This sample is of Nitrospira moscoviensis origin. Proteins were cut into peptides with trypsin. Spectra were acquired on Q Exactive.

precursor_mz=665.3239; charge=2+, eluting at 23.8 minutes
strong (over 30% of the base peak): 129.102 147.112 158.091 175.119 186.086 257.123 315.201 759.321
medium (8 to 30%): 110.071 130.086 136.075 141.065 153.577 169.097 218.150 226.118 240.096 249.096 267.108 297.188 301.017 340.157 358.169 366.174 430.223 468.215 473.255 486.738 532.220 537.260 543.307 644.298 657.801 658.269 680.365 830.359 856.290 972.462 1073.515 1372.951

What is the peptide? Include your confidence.
NAATYEHIDPAK
Posterior probability: 0.99

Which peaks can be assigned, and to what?
| m/z | ion |
|---|---|
| 147.112 | y1 +K |
| 218.150 | y2 +A |
| 315.201 | y3 +P |
| 430.223 | y4 +D |
| 543.307 | y5 +I |
| 680.365 | y6 +H |
| 972.462 | y8 +YE |
| 486.738 | y8(2+) |
| 1073.515 | y9 +T |
| 537.260 | y9(2+) |
| 186.086 | b2 +NA |
| 257.123 | b3 +A |
| 358.169 | b4 +T |
| 129.102 | y1-H2O |
| 130.086 | y1-NH3 |
| 297.188 | y3-H2O |
| 240.096 | b3-NH3 |
| 340.157 | b4-H2O |
| 158.091 | a2 |
| 169.097 | PA internal |
| 249.096 | EH-H2O internal |
| 267.108 | EH internal |
| 366.174 | HID internal |
| 110.071 | immonium H |
| 136.075 | immonium Y |

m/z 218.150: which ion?
The m/z 218.150 peak is y2, meaning the last 2 residues (AK), charge 1+.

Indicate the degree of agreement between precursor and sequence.
The error is -2.1 ppm relative to the theoretical m/z of 665.3253.